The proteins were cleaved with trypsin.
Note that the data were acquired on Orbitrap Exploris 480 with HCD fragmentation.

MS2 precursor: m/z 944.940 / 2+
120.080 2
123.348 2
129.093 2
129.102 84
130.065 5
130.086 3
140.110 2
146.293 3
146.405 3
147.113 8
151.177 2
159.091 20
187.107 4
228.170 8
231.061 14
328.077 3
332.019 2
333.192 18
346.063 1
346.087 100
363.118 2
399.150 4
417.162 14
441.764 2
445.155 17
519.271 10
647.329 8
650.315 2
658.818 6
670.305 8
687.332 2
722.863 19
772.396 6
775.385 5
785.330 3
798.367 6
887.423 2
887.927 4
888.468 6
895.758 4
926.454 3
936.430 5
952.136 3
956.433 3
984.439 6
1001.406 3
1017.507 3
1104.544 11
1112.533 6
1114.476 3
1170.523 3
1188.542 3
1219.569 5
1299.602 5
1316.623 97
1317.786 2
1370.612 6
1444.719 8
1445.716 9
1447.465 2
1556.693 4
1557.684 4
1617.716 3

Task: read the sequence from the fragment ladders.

Precursor m/z 944.940, charge 2+, neutral mass 1887.865 Da.

y series, read from the C-terminus, beginning at water plus a proton (19.018):
y1 147.113: +128.095 = K
y2 333.192: +186.079 = W
y3 519.271: +186.079 = W
y4 647.329: +128.058 = Q
y5 775.385: +128.056 = Q
y6 888.468: +113.083 = L/I
y7 1017.507: +129.039 = E
y8 1104.544: +87.037 = S
y9 1219.569: +115.025 = D
y10 1316.623: +97.054 = P
y11 1444.719: +128.096 = K
Between the last y ion and the whole peptide (MH+): 444.15 = a gap of unknown composition

b series, read from the N-terminus, starting from a proton (1.007):
b2 231.061: +230.054 = tentatively D + D
b3 346.087: +115.026 = D
b4 445.155: +99.068 = V
b6 670.305: +225.150 = tentatively K + P, order unknown
b7 785.330: +115.025 = D
b9 1001.406: +216.076 = tentatively D + T, or E + S, order unknown
b10 1114.476: +113.070 = L/I
b12 1370.612: +256.136 = tentatively K + Q, or Q + Q, order unknown
b13 1556.693: +186.081 = W
Last b ion to whole peptide (MH+, less water): 314.17 = tentatively K + W, order unknown

Putting the steps together: [230.054]DVKPDSELQQWWK. This is not a full sequence. L stands for leucine or isoleucine, which have the same mass.

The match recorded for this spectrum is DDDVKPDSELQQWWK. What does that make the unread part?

Gap 230.054 -> DD (230.054)
The whole peptide comes to 1887.864 Da, against 1887.865 measured.

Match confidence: 99%
Peak identities:
m/z 147.113: y1+
m/z 333.192: y2+
m/z 519.271: y3+
m/z 647.329: y4+
m/z 775.385: y5+
m/z 888.468: y6+
m/z 1017.507: y7+
m/z 1104.544: y8+
m/z 1219.569: y9+
m/z 1316.623: y10+
m/z 658.818: y10++
m/z 1444.719: y11+
m/z 722.863: y11++
m/z 772.396: y12++
m/z 887.423: y14++
m/z 231.061: b2+
m/z 346.087: b3+
m/z 445.155: b4+
m/z 670.305: b6+
m/z 785.330: b7+
m/z 1001.406: b9+
m/z 1114.476: b10+
m/z 1370.612: b12+
m/z 1556.693: b13+
m/z 129.102: y1-H2O+
m/z 130.086: y1-NH3+
m/z 1299.602: y10-NH3+
m/z 328.077: b3-H2O+
m/z 417.162: a4+
m/z 936.430: precursor-NH3++
m/z 228.170: int. VK
m/z 159.091: imm(W)
m/z 887.927: y14++ iso1
m/z 1445.716: y11+ iso1
m/z 1557.684: b13+ iso1